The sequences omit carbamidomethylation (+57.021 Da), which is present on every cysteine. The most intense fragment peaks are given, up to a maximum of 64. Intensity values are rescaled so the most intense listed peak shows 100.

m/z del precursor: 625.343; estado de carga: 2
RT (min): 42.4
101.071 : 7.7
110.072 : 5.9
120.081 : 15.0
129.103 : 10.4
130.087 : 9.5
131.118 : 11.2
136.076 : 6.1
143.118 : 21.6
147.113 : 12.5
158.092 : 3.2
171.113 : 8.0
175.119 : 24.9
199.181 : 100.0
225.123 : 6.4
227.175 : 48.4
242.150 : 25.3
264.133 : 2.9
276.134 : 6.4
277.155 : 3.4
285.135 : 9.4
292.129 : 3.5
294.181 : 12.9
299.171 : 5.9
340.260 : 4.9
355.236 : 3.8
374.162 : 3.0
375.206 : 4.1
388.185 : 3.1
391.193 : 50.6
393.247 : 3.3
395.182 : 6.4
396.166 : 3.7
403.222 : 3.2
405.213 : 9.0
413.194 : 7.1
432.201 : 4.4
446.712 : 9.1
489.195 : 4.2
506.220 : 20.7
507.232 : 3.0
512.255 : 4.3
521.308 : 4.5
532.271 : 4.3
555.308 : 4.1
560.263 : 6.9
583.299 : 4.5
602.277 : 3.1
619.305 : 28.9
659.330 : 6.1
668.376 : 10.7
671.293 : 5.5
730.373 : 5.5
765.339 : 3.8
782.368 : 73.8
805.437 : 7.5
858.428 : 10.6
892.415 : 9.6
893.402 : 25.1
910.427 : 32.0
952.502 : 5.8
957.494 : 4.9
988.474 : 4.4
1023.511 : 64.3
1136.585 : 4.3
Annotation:
175.119,y1 +R
391.193,y3 +SE
506.220,y4 +D
619.305,y5 +L
782.368,y6 +Y
910.427,y7 +Q
1023.511,y8 +L
512.255,y8(2+)
1136.585,y9 +I
227.175,b2 +LI
340.260,b3 +L
158.092,y1-NH3
489.195,y4-NH3
602.277,y5-NH3
765.339,y6-NH3
892.415,y7-H2O
893.402,y7-NH3
446.712,y7-H2O(2+)
199.181,a2
242.150,internal-LQ
264.133,internal-QY-CO
277.155,internal-YL
292.129,internal-QY
355.236,internal-ILQ
405.213,internal-LQY
101.071,imm. Q
136.076,imm. Y
Candidate: LILQYLDSER, near certain
Chemical formula: C56H92N14O18
Intensity explained: 69%
Cleavages seen: 8 of 9
Observed mass: 1248.671 Da

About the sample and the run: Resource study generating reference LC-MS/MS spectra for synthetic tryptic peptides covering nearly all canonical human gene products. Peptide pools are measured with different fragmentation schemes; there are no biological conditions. Sample details: run type: standard. Acquired with HCD fragmentation. Source: synthetic peptides.